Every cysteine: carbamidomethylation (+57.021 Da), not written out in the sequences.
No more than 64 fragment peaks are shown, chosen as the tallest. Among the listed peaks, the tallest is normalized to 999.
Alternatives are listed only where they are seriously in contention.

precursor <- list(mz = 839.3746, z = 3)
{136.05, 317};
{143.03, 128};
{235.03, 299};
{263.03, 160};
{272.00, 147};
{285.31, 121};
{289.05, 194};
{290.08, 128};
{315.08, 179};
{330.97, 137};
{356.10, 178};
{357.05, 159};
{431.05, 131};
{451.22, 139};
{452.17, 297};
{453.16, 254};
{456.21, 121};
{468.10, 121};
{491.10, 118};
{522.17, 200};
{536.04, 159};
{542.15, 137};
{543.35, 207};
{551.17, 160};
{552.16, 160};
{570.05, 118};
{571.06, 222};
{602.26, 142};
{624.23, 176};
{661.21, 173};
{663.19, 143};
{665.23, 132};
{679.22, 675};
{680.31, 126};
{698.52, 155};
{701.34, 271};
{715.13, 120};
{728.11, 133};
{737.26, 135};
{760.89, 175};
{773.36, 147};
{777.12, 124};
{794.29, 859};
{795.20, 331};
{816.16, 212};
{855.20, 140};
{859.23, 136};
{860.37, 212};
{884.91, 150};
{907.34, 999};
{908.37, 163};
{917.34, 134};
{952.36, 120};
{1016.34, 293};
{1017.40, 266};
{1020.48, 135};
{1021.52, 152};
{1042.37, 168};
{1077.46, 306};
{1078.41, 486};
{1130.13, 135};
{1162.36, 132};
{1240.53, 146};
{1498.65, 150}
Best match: DFFM[Oxidation]SATEAMEYGIIDQVYNR, very high, 98%
Modified residues: oxidation on M4
Chemical formula: C111H162N26O37S2
Calculated mass: 2515.1036 Da
Precursor mass error: -0.6 ppm
Intensity explained: 47%
Protein's organism: Trichodesmium erythraeum
Order not shown by the fragments: D1-F2, F3-A6, E8-A9, M10-E11, N20-R21
Peak assignments:
ion	m/z
y2+	289.05
y3+	452.17
y4+	551.17
y5+	679.22
y6+	794.29
y7+	907.34
y8+	1020.48
y9+	1077.46
y10+	1240.53
b2+	263.03
b6+	715.13
b7+	816.16
b9+	1016.34
y2-NH3+	272.00
y5-H2O+	661.21
b20-H2O++	1162.36
a2+	235.03
imm(Y)	136.05
y5+ isotope	680.31
y6+ isotope	795.20
y7+ isotope	908.37

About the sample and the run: The analysed material came from Trichodesmium erythraeum IMS101. Experimental condition: strain: IMS101. Enzyme used for proteolysis: trypsin. Spectrometer: Orbitrap Fusion. Low-resolution MS/MS; allow 0.5 m/z on fragment masses.